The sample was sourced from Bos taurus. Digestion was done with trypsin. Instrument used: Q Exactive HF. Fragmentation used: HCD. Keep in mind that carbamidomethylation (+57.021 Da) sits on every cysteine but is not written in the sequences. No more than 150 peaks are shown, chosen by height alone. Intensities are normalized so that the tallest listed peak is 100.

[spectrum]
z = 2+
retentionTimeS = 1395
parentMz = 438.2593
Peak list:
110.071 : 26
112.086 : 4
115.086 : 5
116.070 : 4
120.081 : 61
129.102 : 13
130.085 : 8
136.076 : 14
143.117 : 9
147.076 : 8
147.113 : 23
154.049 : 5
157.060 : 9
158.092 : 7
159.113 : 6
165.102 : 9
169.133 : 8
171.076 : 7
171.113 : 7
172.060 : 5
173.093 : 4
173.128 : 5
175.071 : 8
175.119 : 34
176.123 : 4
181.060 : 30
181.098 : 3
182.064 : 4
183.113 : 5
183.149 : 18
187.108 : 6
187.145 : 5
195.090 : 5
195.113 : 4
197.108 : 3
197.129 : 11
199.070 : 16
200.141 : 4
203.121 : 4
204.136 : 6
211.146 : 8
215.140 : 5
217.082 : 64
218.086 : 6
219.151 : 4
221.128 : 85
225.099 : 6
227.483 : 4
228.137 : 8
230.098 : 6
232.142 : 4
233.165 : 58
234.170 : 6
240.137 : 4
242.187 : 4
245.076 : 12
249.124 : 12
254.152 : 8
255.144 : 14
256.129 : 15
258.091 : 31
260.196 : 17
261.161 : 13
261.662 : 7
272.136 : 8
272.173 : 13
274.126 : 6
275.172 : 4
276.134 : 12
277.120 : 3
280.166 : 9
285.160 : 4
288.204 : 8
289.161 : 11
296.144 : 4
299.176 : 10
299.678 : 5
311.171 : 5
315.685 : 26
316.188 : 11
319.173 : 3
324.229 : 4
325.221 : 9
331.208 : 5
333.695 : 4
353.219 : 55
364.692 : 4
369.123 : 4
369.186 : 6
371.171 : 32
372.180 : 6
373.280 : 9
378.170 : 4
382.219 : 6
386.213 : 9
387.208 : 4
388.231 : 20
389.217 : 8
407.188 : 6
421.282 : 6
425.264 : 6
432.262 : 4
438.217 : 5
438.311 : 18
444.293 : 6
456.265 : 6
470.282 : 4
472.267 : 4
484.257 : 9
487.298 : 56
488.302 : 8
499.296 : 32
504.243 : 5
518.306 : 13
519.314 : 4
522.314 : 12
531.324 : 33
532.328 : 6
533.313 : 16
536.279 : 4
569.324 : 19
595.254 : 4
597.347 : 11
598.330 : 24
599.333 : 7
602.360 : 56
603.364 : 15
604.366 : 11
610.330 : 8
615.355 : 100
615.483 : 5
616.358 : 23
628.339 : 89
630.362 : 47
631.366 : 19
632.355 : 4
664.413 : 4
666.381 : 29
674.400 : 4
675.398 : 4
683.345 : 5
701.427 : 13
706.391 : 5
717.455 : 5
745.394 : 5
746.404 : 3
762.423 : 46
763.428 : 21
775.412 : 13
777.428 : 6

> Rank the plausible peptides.
  IFQVVNR (prob. 0.99)

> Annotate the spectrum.
112.086 imm R-NH3, 120.081 imm F, 158.092 y1-NH3, 175.119 y1, 176.123 y1 13C, 233.165 a2, 234.170 a2 13C, 261.161 b2, 272.136 y2-NH3, 289.161 y2, 388.231 y3, 389.217 b3, 487.298 y4, 488.302 y4 13C, 598.330 y5-NH3, 599.333 y5-NH3 13C, 615.355 y5, 616.358 y5 13C, 745.394 y6-NH3, 746.404 y6-NH3 13C, 762.423 y6, 763.428 y6 13C
Probable co-eluting peptide: SSVASLVGR (2+), giving 175.071 b2, 232.142 y2, 331.208 y3, 444.293 y4, 531.324 y5, 602.360 y6, 701.427 y7